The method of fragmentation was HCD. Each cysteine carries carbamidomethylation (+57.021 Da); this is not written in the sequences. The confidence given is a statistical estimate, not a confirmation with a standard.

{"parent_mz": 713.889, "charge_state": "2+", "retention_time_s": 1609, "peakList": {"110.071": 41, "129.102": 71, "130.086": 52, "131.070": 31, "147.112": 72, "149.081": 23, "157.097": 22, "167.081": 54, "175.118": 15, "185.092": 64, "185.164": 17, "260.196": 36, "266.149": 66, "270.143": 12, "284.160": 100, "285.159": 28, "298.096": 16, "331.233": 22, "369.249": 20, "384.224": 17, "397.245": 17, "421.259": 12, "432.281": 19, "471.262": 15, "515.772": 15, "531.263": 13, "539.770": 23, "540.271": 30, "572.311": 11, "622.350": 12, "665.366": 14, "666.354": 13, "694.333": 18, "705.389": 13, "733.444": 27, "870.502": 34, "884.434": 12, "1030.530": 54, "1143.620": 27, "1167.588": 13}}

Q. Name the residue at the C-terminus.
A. Lysine, written K.

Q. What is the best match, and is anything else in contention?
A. PSVICHTTVTALK
Chance of being right: 99%

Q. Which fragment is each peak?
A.
y1 147.11
y2 260.20
y3 331.23
y4 432.28
y7 733.44
y8 870.50
y9 1030.53
y9++ 515.77
y10 1143.62
y10++ 572.31
y12++ 665.37
b2 185.09
b3 284.16
b4 397.25
b6 694.33
b11 1167.59
y1-H2O 129.10
y1-NH3 130.09
b2-H2O 167.08
b3-H2O 266.15
b10-H2O++ 539.77
a2 157.10
a4 369.25
int. CH 298.10
imm H 110.07
b10-H2O++ 13C 540.27

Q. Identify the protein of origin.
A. Homeobox protein TGIF1 (TGIF1, Q15583), residues 299 to 311.

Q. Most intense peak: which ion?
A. The peak at m/z 284.160 comes from b3, that is, the first 3 residues (PSV), charge 1+.